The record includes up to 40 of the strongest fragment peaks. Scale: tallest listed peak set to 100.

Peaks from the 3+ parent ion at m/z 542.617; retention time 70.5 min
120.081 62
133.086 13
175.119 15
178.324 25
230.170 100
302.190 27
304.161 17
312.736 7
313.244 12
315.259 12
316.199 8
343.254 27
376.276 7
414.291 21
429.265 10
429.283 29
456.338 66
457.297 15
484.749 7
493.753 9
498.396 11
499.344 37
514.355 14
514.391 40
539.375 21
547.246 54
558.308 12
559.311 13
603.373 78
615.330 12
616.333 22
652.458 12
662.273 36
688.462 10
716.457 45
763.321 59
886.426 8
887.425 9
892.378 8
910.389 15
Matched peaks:
| m/z | ion |
|---|---|
| 120.081 | imm. F |
| 175.119 | y1 |
| 230.170 | cleaved tag |
| 304.161 | y2 |
| 315.259 | a1 |
| 343.254 | b1 |
| 456.338 | b2 |
| 539.375 | b3-CH4SO |
| 547.246 | y5 |
| 603.373 | b3 |
| 652.458 | b4-CH4SO |
| 662.273 | y6 |
| 688.462 | a4 |
| 716.457 | b4 |
| 763.321 | y7 |
| 892.378 | y8-H2O |
| 910.389 | y8 |
Candidates, best first:
1) [TMT6plex]-IIM[Oxidation]LFTDGGEER (99%)
Chemical formula: C68[13C]4H117N16[15N]O23S | Theoretical neutral mass: 1624.8333 Da | Share of listed intensity explained: 63% | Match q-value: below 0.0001 | From protein: Voltage-dependent calcium channel subunit alpha-2/delta-1 (Cacna2d1, O08532) | Organism: Mus musculus | Neutral mass: 1624.829 Da | Residues the ladder does not order: G8-E10

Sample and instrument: Sampled organism(s): Mus musculus. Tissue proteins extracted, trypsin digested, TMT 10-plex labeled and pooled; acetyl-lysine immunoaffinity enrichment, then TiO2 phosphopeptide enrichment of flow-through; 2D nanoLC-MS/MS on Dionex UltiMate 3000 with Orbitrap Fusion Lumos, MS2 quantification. The sample: strain: C57BL/6J; material: quadriceps muscle; extract: TiO2 phosphopeptide enrichment (acetyl-lysine flow-through); sex: female; mixed groups: young, aged, aged + Corylin, pooled reference. Enzymatic digestion was performed using trypsin. MS/MS acquired on Orbitrap Fusion Lumos.